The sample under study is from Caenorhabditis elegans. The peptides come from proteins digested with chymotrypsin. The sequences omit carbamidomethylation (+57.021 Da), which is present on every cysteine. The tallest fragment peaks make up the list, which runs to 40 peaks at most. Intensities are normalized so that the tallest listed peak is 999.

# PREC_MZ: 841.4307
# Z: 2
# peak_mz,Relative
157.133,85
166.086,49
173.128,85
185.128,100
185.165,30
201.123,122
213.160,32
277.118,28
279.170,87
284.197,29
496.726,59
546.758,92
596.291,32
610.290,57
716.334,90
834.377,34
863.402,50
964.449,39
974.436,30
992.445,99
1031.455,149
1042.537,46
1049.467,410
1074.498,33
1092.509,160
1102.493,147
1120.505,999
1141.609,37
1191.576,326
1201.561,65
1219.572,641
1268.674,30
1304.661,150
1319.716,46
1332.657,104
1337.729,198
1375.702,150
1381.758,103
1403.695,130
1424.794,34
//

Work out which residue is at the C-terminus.
Phenylalanine, written F.

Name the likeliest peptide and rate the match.
1) NTGRGTEFEGAVIALF 0.99

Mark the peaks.
1120.505 -> b11; 1219.572 -> b12; 1049.467 -> b10; 1191.576 -> a12; 1092.509 -> a11; 1304.661 -> a13; 1375.702 -> a14; 1031.455 -> b10-H2O; 1102.493 -> b11-H2O; 1403.695 -> b14; 1332.657 -> b13; 185.128 -> int. IA; 992.445 -> b9; 716.334 -> b7; 279.170 -> y2; 157.133 -> int. IA-CO; 1201.561 -> b12-H2O; 496.726 -> b9^2+; 610.290 -> b12^2+; 863.402 -> b8; 166.086 -> y1; 964.449 -> a9; 213.160 -> int. VI; 974.436 -> b9-H2O; 185.165 -> int. VI-CO; 284.197 -> int. AVI; 277.118 -> int. EF